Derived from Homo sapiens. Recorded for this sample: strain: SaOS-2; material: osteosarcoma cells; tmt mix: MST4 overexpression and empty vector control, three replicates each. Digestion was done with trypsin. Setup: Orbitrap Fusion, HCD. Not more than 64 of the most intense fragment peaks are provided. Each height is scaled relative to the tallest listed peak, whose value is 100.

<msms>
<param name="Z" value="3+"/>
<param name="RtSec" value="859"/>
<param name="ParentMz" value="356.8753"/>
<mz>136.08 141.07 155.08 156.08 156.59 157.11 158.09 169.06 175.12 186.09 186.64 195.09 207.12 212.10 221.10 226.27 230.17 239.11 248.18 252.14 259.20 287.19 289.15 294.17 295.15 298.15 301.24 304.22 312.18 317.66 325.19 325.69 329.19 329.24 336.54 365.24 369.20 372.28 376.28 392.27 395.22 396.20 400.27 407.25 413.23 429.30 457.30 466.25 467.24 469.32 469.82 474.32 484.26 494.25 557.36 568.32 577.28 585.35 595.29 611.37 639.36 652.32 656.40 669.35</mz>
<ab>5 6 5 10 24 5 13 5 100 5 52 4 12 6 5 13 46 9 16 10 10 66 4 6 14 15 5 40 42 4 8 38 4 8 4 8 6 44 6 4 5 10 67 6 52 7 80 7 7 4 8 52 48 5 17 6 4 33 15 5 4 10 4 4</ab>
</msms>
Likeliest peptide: [+229.1629]-GIGQATHR
Confidence: 99%
Modified residues: a TMT 6/10/11-plex tag on the N-terminus; Elemental formula: C42[13C]4H78N15[15N]O13; Precursor mass error: +0.2 ppm; Matched intensity: 69%; Backbone bonds with an ion: 7 of 7; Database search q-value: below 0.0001; Source protein: Kinesin-like protein KIF20A (KIF20A, O95235); Residues: 113-120
Annotation: 156.59 [y2++], 157.11 [y1-H2O], 158.09 [y1-NH3], 175.12 [y1], 186.09 [internal-GQ], 207.12 [y3++], 221.10 [internal-TH-H2O], 230.17 [cleaved tag], 239.11 [internal-TH], 259.20 [a1], 287.19 [b1], 294.17 [y2-H2O], 295.15 [y2-NH3], 298.15 [y5-NH3++], 312.18 [y2], 372.28 [a2], 395.22 [y3-H2O], 396.20 [y3-NH3], 400.27 [b2], 413.23 [y3], 429.30 [a3], 457.30 [b3], 466.25 [y4-H2O], 467.24 [y4-NH3], 484.26 [y4], 557.36 [a4], 568.32 [b4-NH3], 585.35 [b4], 595.29 [y5-NH3], 639.36 [b5-NH3], 652.32 [y6-NH3], 656.40 [b5], 669.35 [y6]